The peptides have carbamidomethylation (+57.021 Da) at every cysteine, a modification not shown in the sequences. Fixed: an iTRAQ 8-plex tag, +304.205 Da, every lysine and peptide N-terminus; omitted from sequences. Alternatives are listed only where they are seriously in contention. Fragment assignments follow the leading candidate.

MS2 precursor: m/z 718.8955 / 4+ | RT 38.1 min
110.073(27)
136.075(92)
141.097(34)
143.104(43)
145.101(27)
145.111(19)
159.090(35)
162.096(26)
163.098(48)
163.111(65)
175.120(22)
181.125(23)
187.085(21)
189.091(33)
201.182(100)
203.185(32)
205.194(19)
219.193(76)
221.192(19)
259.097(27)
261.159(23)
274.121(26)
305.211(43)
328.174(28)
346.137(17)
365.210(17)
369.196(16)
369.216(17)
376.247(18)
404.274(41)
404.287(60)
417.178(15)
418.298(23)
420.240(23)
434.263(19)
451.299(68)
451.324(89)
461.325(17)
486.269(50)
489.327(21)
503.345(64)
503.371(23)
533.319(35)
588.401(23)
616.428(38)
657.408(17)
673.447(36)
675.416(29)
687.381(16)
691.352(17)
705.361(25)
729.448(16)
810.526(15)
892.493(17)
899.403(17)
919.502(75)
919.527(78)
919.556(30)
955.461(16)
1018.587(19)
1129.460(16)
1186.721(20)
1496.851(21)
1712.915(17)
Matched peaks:
imm(Y)	136.075
y(1)	451.324
b(6)	919.527
y(11)-NH3++	919.502
b(2)	503.345
b(1)	404.287
intact tag	305.211
b(3)	616.428
b(4)	673.447
y(7)	1496.851
y(5)	1186.721
b(7)	1018.587
y(10)++	892.493
y(9)	1712.915
IGMD internal	417.178
First choice: VVIGMDVAASEFYTSDKK (99%)
Modified residues: only the fixed ones
Elemental formula: C108[13C]21H210N29[15N]3O38S
Calculated monoisotopic mass: 2871.5820 Da
Explained intensity: 33%
Bonds covered: 11 of 17

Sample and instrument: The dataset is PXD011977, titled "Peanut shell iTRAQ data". The material is from Arachis hypogaea. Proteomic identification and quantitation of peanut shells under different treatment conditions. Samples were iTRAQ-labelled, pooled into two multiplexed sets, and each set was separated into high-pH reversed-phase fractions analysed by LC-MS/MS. Sample conditions: run type: fraction series; material: shell; extract: high-pH reversed-phase peptide fraction; itraq channels: mixed treatment conditions. Enzymatic digestion was performed using trypsin. Instrument | TripleTOF 5600.